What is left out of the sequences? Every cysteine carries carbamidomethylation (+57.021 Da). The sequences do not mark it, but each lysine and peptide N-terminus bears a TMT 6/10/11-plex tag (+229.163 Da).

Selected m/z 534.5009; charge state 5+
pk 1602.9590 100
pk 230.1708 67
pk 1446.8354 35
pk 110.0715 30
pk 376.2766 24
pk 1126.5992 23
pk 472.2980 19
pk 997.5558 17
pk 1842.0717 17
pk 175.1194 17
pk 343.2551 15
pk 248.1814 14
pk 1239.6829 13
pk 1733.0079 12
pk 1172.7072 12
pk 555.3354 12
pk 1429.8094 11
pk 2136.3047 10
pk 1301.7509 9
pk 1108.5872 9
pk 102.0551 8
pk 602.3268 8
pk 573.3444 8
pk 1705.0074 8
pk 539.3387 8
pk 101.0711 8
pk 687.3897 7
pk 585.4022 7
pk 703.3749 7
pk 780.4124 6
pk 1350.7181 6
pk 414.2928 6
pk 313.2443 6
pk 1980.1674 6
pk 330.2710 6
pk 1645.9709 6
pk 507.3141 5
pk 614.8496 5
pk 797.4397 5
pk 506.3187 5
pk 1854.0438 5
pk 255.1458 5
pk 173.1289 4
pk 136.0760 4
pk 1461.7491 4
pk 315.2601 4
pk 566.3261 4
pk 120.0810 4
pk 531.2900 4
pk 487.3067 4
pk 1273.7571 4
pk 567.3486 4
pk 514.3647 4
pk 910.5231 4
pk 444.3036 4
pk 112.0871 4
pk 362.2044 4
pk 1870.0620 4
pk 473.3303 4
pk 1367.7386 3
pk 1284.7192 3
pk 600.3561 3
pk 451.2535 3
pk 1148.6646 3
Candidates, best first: {"LETNQKEQIESLTEVHRR": "99%"}
PTMs: only the fixed ones
Monoisotopic mass: 2667.4710 Da
Share of listed intensity explained: 49%
Cleavages seen: 14 of 17
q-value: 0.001
Species: Homo sapiens
Precursor neutral mass: 2667.468 Da
Fragment matches:
175.12,y1 +R
567.35,y4 +VHR
797.44,y6 +TE
910.52,y7 +L
997.56,y8 +S
1126.60,y9 +E
1239.68,y10 +I
1367.74,y11 +Q
1854.04,y13 +KE
343.26,b1 +L
472.30,b2 +E
573.34,b3 +T
687.39,b4 +N
1172.71,b6 +QK
1301.75,b7 +E
1429.81,b8 +Q
451.25,y3-17
780.41,y6-17
1108.59,y9-18
1350.72,y11-17
555.34,b3-18
1284.72,b7-17
315.26,a1
444.30,a2
1273.76,a7
101.07,immonium Q
102.06,immonium E
110.07,immonium H
112.09,immonium R-17
230.17,cleaved tag

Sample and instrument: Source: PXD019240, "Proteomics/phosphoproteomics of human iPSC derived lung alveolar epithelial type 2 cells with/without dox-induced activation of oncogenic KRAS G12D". Source species: Homo sapiens. Experimental condition: strain: iPSC line with NKX2-1 GFP and SFTPC tdTomato reporters; material: iPSC-derived alveolar epithelial type 2 cells; genotype: doxycycline-inducible KRAS G12D in AAVS1; extract: whole proteome; tmt mix: doxycycline vs vehicle. Digest: trypsin. Instrument of acquisition: Q Exactive HF-X. Fragments with a clear isotope pattern were recalculated as singly charged ions.